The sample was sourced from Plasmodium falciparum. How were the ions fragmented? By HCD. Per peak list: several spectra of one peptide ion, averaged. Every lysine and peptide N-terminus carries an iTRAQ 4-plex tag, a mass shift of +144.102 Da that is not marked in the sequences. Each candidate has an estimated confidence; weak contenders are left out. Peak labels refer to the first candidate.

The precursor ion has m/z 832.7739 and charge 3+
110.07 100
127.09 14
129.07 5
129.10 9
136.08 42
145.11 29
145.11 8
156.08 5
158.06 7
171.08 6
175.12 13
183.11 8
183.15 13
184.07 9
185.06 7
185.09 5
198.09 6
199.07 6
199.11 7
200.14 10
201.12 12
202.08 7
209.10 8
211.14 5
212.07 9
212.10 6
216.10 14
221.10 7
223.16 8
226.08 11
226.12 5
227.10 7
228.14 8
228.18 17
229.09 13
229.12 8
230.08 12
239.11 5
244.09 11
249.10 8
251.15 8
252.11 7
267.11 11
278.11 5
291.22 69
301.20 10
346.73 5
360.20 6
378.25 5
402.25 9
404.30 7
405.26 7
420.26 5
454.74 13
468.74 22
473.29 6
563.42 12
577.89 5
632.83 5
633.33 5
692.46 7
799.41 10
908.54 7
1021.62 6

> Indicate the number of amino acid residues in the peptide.
A total of 17 residues.

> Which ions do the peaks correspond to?
291.22 y_1+ +K
563.42 y_2+ +K
692.46 y_3+ +E
346.73 y_3++
908.54 y_5+ +TD
1021.62 y_6+ +L
360.20 b_2+ +TN
473.29 b_3+ +I
799.41 b_6-H3PO4+
468.74 b_7-H3PO4++
632.83 b_10-H3PO4++
110.07 immonium H
145.11 tag ion
633.33 b_10-H3PO4++ isotope

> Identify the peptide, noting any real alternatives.
  TNIS(+79.97)QEHITNILTDEKK	very strong

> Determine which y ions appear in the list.
y1, y2, y3, y5 and y6.

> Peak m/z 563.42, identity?
The ion at m/z 563.42 is y_2+, corresponding to the last 2 residues (KK), charge 1+.

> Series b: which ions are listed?
b2 and b3.